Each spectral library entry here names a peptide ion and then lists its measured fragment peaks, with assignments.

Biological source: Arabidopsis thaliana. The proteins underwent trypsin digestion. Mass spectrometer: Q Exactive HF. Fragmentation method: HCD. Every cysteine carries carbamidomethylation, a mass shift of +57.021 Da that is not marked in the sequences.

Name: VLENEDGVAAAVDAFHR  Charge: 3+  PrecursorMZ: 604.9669
1. [185.165] 999 "a2"
2. [288.159] 944
3. [957.496] 571 "y9"
4. [213.160] 448 "b2"
5. [645.312] 441 "y5"
6. [815.413] 397 "y7"
7. [906.383] 379
8. [744.381] 328 "y6"
9. [886.455] 317 "y8"
10. [530.284] 287 "y4"
11. [175.119] 252 "y1"
12. [136.076] 248
13. [170.097] 231
14. [120.081] 216 "Imm-F"
15. [129.103] 200
16. [110.072] 189 "Imm-H"
17. [868.406] 169
18. [244.093] 166 "EN internal"
19. [781.375] 159
20. [301.958] 147
21. [225.101] 145
22. [243.134] 138 "LE internal"
23. [204.134] 135
24. [215.139] 126 "LE-CO internal"
25. [216.100] 122 "EN-CO internal"
26. [923.409] 121
27. [198.091] 117
28. [147.113] 111
29. [448.203] 110
30. [459.244] 106 "y3"
31. [710.333] 102
32. [226.082] 99 "EN-H2O internal"
33. [102.055] 97 "Imm-E"
34. [547.273] 93
35. [312.176] 93 "y2"
36. [800.876] 89 "y15++"
37. [319.160] 88
38. [171.113] 79 "VA internal"
39. [235.142] 61
40. [1113.575] 50 "y11"
Posterior probability: 99%

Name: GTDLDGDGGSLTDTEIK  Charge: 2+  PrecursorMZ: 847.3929
1. [274.103] 999 "b3"
2. [1192.569] 786 "y12"
3. [1020.521] 784 "y10"
4. [1307.596] 774 "y13"
5. [256.093] 755 "b3-H2O"
6. [359.193] 383 "a4"
7. [706.362] 358 "y6"
8. [490.287] 332 "y4"
9. [1135.543] 282 "y11"
10. [502.215] 265 "b5"
11. [963.498] 260 "y9"
12. [906.477] 258 "y8"
13. [201.123] 246 "SL internal"
14. [147.113] 243 "y1"
15. [260.197] 239 "y2"
16. [387.186] 226 "b4"
17. [229.118] 223 "DL internal"
18. [819.448] 210 "y7"
19. [605.314] 207 "y5"
20. [344.146] 194 "DLD internal"
21. [141.066] 185 "b2-H2O"
22. [258.109] 184
23. [484.205] 173 "b5-H2O"
24. [933.365] 141
25. [656.250] 121 "b7-H2O"
26. [389.129] 120
27. [1289.586] 116 "y13-H2O"
28. [159.077] 106 "b2"
29. [838.387] 103 "precursor-H2O++"
30. [674.263] 98 "b7"
31. [389.241] 98 "y3"
32. [130.086] 96 "y1-NH3"
33. [401.168] 96 "DLDG internal"
34. [1174.555] 87 "y12-H2O"
35. [868.433] 86
36. [721.367] 77
37. [301.969] 75
38. [369.175] 75 "b4-H2O"
39. [1336.627] 74
40. [541.226] 70 "b6-H2O"
Posterior probability: 99%

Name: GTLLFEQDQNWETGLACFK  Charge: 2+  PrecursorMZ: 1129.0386
1. [254.150] 999 "b3-H2O"
2. [525.250] 583 "y4"
3. [796.403] 579 "y7"
4. [454.212] 578 "y3"
5. [272.160] 521 "b3"
6. [695.350] 443 "y6"
7. [925.448] 427 "y8"
8. [385.245] 326 "b4"
9. [1111.534] 313 "y9"
10. [294.181] 296 "y2"
11. [1468.657] 290 "y12"
12. [120.081] 274 "Imm-F"
13. [1225.570] 228 "y10"
14. [1725.739] 215 "y14"
15. [147.113] 200 "y1"
16. [301.981] 199
17. [129.103] 195 "y1-H2O"
18. [532.315] 126 "b5"
19. [175.120] 115
20. [1112.523] 112
21. [1469.641] 112
22. [1596.698] 107 "y13"
23. [1873.813] 106
24. [268.166] 105
25. [1872.857] 100 "y15"
26. [138.055] 97
27. [661.355] 91 "b6"
28. [1579.685] 90 "y13-NH3"
29. [638.330] 89 "y5"
30. [504.321] 86 "a5"
31. [1727.801] 86
32. [514.300] 85 "b5-H2O"
33. [1353.613] 81 "y11"
34. [1580.716] 78
35. [136.076] 77
36. [227.176] 76 "LL internal"
37. [886.450] 71
38. [1336.620] 70 "y11-NH3"
39. [201.122] 69
40. [261.157] 68 "LF internal"
Posterior probability: 99%

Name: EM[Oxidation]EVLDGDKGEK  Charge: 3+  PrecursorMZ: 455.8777
1. [247.081] 999
2. [195.076] 181
3. [201.076] 148
4. [259.075] 113 "b2-H2O"
5. [431.220] 97 "y8++"
6. [229.071] 96
7. [748.349] 92 "y7"
8. [201.123] 89
9. [167.082] 86
10. [633.318] 79 "y6"
11. [536.271] 66 "y10-H2O++"
12. [129.102] 64 "y1-H2O"
13. [388.118] 63 "b3-H2O"
14. [317.165] 62 "y6++"
15. [861.432] 57 "y8"
16. [229.118] 55
17. [374.677] 54 "y7++"
18. [136.076] 49
19. [147.113] 47 "y1"
20. [545.276] 40 "y10++"
21. [289.899] 38
22. [461.270] 35 "y4"
23. [324.117] 34
24. [307.910] 32
25. [196.060] 32
26. [175.119] 32
27. [102.055] 31 "a1"
28. [129.018] 29
29. [302.111] 28
30. [130.086] 28 "y1-NH3"
31. [183.113] 28
32. [302.068] 26
33. [347.098] 18
34. [428.541] 17
35. [185.165] 17
36. [423.190] 16
37. [422.541] 15
38. [247.105] 15
39. [110.071] 15
40. [247.111] 15
Posterior probability: 99%